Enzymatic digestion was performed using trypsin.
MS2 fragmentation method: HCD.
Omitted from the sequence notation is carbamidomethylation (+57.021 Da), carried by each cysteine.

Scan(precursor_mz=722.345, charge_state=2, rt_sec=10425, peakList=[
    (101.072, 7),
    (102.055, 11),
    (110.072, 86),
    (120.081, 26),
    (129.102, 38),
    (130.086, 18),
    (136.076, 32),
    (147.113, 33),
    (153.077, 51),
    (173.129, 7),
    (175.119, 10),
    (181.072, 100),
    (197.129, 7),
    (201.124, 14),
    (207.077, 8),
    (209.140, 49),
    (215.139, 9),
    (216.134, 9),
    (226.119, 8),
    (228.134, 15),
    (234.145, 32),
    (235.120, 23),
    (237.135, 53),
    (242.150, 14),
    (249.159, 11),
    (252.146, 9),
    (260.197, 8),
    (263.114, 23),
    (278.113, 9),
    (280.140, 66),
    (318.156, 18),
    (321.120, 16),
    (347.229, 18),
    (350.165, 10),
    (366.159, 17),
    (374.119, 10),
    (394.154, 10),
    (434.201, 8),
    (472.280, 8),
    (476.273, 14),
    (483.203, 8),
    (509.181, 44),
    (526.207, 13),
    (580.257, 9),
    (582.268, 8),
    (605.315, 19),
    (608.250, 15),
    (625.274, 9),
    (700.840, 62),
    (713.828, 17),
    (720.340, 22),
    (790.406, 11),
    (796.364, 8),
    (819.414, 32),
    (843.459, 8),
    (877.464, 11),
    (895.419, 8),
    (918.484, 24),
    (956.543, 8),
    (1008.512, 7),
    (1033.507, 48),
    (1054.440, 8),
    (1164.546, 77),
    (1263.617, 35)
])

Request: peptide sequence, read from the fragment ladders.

A neutral mass of 1442.675 Da follows from the precursor at m/z 722.345 with charge 2+.

y series, read from the C-terminus, starting from water plus a proton (19.018):
y1 147.113: +128.095 = K
y2 234.145: +87.032 = S
y3 347.229: +113.084 = L/I
y4 476.273: +129.044 = E
y5 605.315: +129.042 = E
y6 720.340: +115.025 = D
y7 819.414: +99.074 = V
y8 918.484: +99.070 = V
y9 1033.507: +115.023 = D
y10 1164.546: +131.039 = M
y11 1263.617: +99.071 = V
Delta mass, final y ion to intact peptide (MH+): 180.07 = H with the terminal +43.01

From a start of one proton (1.007), the b ions read from the N-terminal end:
b1 181.072: +180.065 = H with the terminal +43.01
b2 280.140: +99.068 = V
b4 526.207: +246.067 = possibly D + M
b5 625.274: +99.067 = V

The spectrum is assigned to [Carbamyl]-HVMDVVDEELSK, calculated mass 1442.671 Da. The masses do not tell L from I, so that choice is not read from the ladders.

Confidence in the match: 99%
Ion assignments: 147.113 [y1]; 234.145 [y2]; 347.229 [y3]; 476.273 [y4]; 605.315 [y5]; 720.340 [y6]; 819.414 [y7]; 918.484 [y8]; 1033.507 [y9]; 1164.546 [y10]; 1263.617 [y11]; 181.072 [b1]; 280.140 [b2]; 526.207 [b4]; 625.274 [b5]; 129.102 [y1-H2O]; 130.086 [y1-NH3]; 216.134 [y2-H2O]; 153.077 [a1]; 252.146 [a2]; 713.828 [prec-NH3²⁺]; 173.129 [internal-LS-CO]; 201.124 [internal-LS]; 374.119 [internal-DEE]; 102.055 [imm E]; 110.072 [imm H]